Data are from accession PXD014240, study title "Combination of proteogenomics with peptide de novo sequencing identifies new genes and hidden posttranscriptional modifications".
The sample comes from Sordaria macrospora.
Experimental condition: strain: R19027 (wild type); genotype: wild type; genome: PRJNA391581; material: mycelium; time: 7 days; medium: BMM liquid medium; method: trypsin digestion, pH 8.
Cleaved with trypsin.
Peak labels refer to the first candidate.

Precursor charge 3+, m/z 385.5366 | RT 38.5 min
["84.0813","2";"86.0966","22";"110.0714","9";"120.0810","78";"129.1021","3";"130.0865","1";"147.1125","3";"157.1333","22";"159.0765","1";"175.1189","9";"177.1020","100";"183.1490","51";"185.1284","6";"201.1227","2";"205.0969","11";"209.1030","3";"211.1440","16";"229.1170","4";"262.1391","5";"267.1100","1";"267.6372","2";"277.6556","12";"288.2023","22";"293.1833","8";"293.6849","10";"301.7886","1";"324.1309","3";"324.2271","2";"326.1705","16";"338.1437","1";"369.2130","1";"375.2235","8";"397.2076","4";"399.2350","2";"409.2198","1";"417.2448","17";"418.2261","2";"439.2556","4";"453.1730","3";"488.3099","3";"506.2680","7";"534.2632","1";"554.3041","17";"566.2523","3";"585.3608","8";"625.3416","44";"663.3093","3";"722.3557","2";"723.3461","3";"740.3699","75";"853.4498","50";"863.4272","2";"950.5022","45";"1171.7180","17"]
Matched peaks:
* 175.1189 = y1
* 288.2023 = y2
* 417.2448 = y3
* 554.3041 = y4
* 277.6556 = y4^2+
* 625.3416 = y5
* 740.3699 = y6
* 853.4498 = y7
* 950.5022 = y8
* 205.0969 = b2
* 399.2350 = y3-H2O
* 722.3557 = y6-H2O
* 723.3461 = y6-NH3
* 418.2261 = y7-H2O^2+
* 177.1020 = a2
* 183.1490 = internal PL-CO
* 201.1227 = internal LD-CO
* 209.1030 = internal AH
* 211.1440 = internal PL
* 229.1170 = internal LD
* 267.1100 = internal HE
* 324.1309 = internal DAH
* 326.1705 = internal PLD
* 338.1437 = internal AHE
* 397.2076 = internal PLDA
* 453.1730 = internal DAHE
* 534.2632 = internal PLDAH
* 663.3093 = internal PLDAHE
* 86.0966 = imm L/I
* 110.0714 = imm H
* 120.0810 = imm F
Sequences that fit:
#1 GFPLDAHELR (prob. 0.99)
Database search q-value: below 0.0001; Observed mass: 1153.588 Da